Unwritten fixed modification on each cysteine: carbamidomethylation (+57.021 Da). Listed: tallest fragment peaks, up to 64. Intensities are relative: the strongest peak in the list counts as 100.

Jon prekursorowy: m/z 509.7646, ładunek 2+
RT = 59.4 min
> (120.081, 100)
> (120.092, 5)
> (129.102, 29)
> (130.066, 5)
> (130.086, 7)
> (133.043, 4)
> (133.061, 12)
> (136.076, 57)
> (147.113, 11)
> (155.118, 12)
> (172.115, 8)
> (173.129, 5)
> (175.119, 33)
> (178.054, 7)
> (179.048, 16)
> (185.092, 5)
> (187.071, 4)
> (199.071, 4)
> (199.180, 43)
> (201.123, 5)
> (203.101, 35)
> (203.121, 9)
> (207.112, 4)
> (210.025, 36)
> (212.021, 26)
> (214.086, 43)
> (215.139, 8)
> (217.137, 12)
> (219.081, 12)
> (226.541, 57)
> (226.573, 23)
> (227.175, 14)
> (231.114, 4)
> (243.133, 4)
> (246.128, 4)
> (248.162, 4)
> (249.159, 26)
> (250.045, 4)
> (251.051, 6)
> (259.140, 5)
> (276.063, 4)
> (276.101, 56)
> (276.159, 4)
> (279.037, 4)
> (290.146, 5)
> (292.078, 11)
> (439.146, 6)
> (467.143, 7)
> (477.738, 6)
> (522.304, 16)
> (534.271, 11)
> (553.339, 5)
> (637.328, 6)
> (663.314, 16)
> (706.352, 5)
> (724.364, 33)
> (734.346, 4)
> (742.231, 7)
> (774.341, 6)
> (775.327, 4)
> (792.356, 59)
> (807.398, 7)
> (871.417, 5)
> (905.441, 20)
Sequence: ILEEMLDR
Confidence: 99%
Close rivals: n/a
PTMs: none | Calculated monoisotopic mass: 1017.5165 Da | Share of listed intensity explained: 21% | Bond coverage: 6 of 7 | From protein: Beta sliding clamp (Ferpe_1608, H9UDS4) | Position in protein: 135-142 | Organism: Fervidobacterium pennivorans | Observed mass: 1017.515 Da | Termini: one end was not made by the enzyme
Marked peaks: 175.119 (y(1)) | 290.146 (y(2)) | 534.271 (y(4)) | 663.314 (y(5)) | 792.356 (y(6)) | 905.441 (y(7)) | 227.175 (b(2)) | 774.341 (y(6)-H2O) | 775.327 (y(6)-NH3) | 199.180 (a(2))

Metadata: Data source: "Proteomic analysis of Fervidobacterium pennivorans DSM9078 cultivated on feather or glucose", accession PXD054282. Material from Fervidobacterium pennivorans DSM 9078 was analysed. Conditions of this sample: strain: DSM 9078; genome: CP003260. Protease for the digest: trypsin. Instrument = Orbitrap Exploris 480.